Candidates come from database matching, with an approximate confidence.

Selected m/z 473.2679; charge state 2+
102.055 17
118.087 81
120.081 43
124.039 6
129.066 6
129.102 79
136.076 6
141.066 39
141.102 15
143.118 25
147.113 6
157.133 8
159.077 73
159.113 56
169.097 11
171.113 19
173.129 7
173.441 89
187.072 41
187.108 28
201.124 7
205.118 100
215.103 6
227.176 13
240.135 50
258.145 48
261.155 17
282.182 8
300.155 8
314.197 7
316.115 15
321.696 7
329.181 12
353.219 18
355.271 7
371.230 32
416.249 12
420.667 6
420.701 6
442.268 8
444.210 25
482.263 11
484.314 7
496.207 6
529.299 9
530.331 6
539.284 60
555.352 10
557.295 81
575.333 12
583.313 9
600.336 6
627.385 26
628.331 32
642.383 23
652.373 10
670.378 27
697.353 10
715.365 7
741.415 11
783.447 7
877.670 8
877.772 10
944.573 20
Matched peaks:
E immonium	102.055
y1	118.087
a2	159.077
b2	187.072
y2-18	187.108
y2	205.118
int LI	227.176
y3-18	258.145
b3	316.115
int KLI	355.271
y4-18	371.230
b4	444.210
y5-18	484.314
a5	529.299
b5-18	539.284
b5	557.295
a6	642.383
b6-18	652.373
b6	670.378
b7	741.415
Proposed peptides:
  GEEKLIASV: 0.99
Formula: C41H72N10O15; Mass error: +3.6 ppm; Bonds covered: 7 of 8; Source protein: Exosome complex component RRP4 (EXOSC2, Q13868); Position in protein: 48-56; Taxon: Homo sapiens; Measured neutral mass: 944.521 Da; Residues the ladder does not order: G1-E2

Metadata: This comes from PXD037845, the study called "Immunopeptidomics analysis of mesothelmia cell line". Source organism: Homo sapiens. These are peptides measured without any protease digest. Mass spectrometer used: Orbitrap Fusion.